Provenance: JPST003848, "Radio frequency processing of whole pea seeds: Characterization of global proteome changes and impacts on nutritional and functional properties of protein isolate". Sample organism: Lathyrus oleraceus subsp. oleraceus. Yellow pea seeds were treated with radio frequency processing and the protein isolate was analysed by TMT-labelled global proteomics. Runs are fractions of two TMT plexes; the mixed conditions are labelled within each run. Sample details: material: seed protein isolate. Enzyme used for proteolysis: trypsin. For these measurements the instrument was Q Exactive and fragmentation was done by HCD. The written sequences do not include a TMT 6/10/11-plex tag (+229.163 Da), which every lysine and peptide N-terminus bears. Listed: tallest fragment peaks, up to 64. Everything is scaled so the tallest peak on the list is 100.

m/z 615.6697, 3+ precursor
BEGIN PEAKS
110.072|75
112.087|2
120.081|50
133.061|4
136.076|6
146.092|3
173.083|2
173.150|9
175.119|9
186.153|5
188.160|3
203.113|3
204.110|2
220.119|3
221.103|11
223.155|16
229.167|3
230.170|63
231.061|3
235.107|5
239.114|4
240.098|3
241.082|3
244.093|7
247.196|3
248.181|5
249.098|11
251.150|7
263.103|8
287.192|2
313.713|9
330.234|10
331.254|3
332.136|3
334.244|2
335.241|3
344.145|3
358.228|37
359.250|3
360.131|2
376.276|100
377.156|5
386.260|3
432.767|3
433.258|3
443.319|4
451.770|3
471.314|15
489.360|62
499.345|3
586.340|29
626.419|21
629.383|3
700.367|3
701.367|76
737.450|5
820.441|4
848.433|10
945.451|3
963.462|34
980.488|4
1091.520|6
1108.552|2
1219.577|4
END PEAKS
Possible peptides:
- QLDDFDQQHIK, 99%
Calculated monoisotopic mass: 1843.9834 Da; Mass error: +2.1 ppm; Intensity explained: 83%; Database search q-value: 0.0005; Measured neutral mass: 1843.987 Da
Peak identities:
110.072: H immonium
120.081: F immonium
223.155: internal HI-CO
230.170: intact tag
231.061: internal DD
235.107: internal DF-CO
244.093: internal DQ
251.150: internal HI
263.103: internal DF
313.713: y3 2+
330.234: a1
344.145: internal LDD
358.228: b1
359.250: y1-NH3
376.276: y1
433.258: y5-NH3 2+
443.319: a2
471.314: b2
489.360: y2
586.340: b3
626.419: y3
701.367: b4
737.450: y4-NH3
820.441: a5
848.433: b5
945.451: b6-H2O
963.462: b6
1091.520: b7
1219.577: b8